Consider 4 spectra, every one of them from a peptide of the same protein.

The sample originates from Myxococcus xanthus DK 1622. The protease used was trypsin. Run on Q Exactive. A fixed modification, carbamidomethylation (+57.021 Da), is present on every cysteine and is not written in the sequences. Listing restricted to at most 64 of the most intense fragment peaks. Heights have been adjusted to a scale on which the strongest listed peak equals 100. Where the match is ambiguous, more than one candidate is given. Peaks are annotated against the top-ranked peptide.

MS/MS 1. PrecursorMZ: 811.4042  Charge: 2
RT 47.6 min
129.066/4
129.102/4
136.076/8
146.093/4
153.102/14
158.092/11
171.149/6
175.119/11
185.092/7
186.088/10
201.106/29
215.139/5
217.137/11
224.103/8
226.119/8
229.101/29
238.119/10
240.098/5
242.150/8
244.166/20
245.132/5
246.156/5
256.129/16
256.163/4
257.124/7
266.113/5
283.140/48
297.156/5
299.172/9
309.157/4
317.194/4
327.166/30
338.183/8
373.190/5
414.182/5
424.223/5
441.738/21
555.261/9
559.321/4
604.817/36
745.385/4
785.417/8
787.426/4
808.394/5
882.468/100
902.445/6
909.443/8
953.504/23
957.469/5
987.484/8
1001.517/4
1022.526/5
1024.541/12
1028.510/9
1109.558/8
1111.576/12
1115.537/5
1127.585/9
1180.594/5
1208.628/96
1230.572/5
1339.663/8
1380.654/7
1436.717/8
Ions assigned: 175.119 (y1) | 246.156 (y2) | 317.194 (y3) | 559.321 (y5) | 785.417 (y7) | 882.468 (y8) | 441.738 (y8(2+)) | 953.504 (y9) | 1024.541 (y10) | 1111.576 (y11) | 1208.628 (y12) | 604.817 (y12(2+)) | 1339.663 (y13) | 1436.717 (y14) | 186.088 (b2) | 283.140 (b3) | 414.182 (b4) | 266.113 (b3-17) | 158.092 (a2) | 185.092 (int(PS)) | 201.106 (int(PM-28)) | 229.101 (int(PM)) | 238.119 (int(PSA-18)) | 256.129 (int(PSA)) | 327.166 (int(PSAA)) | 555.261 (int(PMPSAA))
Rank 1: NAPMPSAAPPEIEAAR
Match confidence: 99%
Probable co-eluting peptide: MLQQPQAEDYVVATNETHTVR (3+), giving 245.132 (b2) | 373.190 (b3) | 957.469 (y8) | 1028.510 (y9) | 1127.585 (y10)

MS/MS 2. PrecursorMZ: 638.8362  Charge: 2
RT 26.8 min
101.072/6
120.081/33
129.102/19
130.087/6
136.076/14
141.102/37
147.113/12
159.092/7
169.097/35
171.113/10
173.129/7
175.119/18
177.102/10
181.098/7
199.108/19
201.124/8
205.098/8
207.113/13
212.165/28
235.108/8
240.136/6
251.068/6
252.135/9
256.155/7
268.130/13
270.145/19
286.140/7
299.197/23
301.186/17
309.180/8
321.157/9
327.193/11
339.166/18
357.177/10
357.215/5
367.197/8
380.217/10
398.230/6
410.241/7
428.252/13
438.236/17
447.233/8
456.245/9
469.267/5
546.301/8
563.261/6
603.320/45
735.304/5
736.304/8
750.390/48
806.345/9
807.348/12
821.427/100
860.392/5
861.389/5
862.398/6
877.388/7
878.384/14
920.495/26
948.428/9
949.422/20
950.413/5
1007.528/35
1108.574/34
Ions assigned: 175.119 (y1) | 447.233 (y4) | 546.301 (y5) | 603.320 (y6) | 750.390 (y7) | 821.427 (y8) | 920.495 (y9) | 1007.528 (y10) | 1108.574 (y11) | 169.097 (b2) | 270.145 (b3) | 357.177 (b4) | 456.245 (b5) | 252.135 (b3-18) | 339.166 (b4-18) | 438.236 (b5-18) | 141.102 (a2) | 428.252 (a5) | 171.113 (int(VA)) | 177.102 (int(FG-28)) | 181.098 (int(PT-18)) | 199.108 (int(PT)) | 205.098 (int(FG)) | 268.130 (int(PTS-18)) | 286.140 (int(PTS)) | 120.081 (imm F)
Rank 1: APTSVAFGVNTGR
Match confidence: 99%

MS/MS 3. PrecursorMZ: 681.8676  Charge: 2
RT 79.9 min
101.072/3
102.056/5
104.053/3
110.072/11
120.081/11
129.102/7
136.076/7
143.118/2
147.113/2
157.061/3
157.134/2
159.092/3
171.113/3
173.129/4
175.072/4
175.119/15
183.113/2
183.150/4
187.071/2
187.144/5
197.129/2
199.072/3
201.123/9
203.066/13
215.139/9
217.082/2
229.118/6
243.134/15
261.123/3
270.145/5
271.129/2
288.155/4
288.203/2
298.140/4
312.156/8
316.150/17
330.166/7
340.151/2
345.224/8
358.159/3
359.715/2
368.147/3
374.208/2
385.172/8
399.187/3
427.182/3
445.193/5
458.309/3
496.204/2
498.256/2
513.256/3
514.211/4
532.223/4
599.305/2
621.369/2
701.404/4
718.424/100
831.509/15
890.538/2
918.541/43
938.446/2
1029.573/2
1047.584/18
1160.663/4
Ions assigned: 175.119 (y1) | 288.203 (y2) | 345.224 (y3) | 458.309 (y4) | 621.369 (y5) | 718.424 (y6) | 359.715 (y6(2+)) | 831.509 (y7) | 918.541 (y8) | 1047.584 (y9) | 1160.663 (y10) | 203.066 (b2) | 316.150 (b3) | 445.193 (b4) | 532.223 (b5) | 701.404 (y6-17) | 1029.573 (y9-18) | 298.140 (b3-18) | 427.182 (b4-18) | 514.211 (b5-18) | 175.072 (a2) | 288.155 (a3) | 143.118 (int(LG-28)) | 171.113 (int(LG)) | 173.129 (int(SL-28)) | 183.113 (int(SL-18)) | 199.072 (int(ES-18)) | 201.123 (int(SL)) | 215.139 (int(LE-28)) | 217.082 (int(ES)) | 229.118 (int(DL)) | 243.134 (int(LE)) | 261.123 (int(PY)) | 312.156 (int(LES-18)) | 330.166 (int(LES)) | 340.151 (int(DLE-18)) | 358.159 (int(DLE)) | 374.208 (int(LPY)) | 102.056 (imm E) | 136.076 (imm Y)
Rank 1: SDLESLPYLGLR
Match confidence: 99%

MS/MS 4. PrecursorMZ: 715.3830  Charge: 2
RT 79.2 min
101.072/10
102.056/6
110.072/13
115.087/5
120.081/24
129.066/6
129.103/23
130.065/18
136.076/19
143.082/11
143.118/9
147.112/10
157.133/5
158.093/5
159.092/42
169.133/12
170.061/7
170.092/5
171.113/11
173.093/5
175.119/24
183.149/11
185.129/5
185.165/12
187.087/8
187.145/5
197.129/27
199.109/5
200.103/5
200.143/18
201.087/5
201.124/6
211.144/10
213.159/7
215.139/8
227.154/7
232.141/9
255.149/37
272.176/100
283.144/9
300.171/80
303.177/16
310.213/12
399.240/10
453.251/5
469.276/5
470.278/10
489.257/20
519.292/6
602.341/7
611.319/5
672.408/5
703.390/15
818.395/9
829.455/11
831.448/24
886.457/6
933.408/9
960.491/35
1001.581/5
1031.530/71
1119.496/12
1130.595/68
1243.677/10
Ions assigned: 175.119 (y1) | 232.141 (y2) | 303.177 (y3) | 489.257 (y4) | 602.341 (y5) | 703.390 (y6) | 831.448 (y7) | 960.491 (y8) | 1031.530 (y9) | 1130.595 (y10) | 1243.677 (y11) | 300.171 (b2) | 399.240 (b3) | 470.278 (b4) | 158.093 (y1-17) | 272.176 (a2) | 129.066 (int(AG)) | 143.118 (int(VA-28)) | 171.113 (int(VA)) | 173.093 (int(AE-28)) | 185.165 (int(LV-28)) | 187.145 (int(TL-28)) | 197.129 (int(TL-18)) | 201.087 (int(AE)) | 213.159 (int(LV)) | 215.139 (int(TL)) | 101.072 (imm Q) | 102.056 (imm E) | 159.092 (imm W)
Rank 1: WLVAEQTLWAGR
Match confidence: 99%

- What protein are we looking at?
  Uncharacterized protein (MXAN_0584, Q1DES1).

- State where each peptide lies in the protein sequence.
  WLVAEQTLWAGR (234-245), APTSVAFGVNTGR (470-482), NAPMPSAAPPEIEAAR (501-516), SDLESLPYLGLR (517-528).

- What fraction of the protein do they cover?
  53 of 543 residues covered (10%).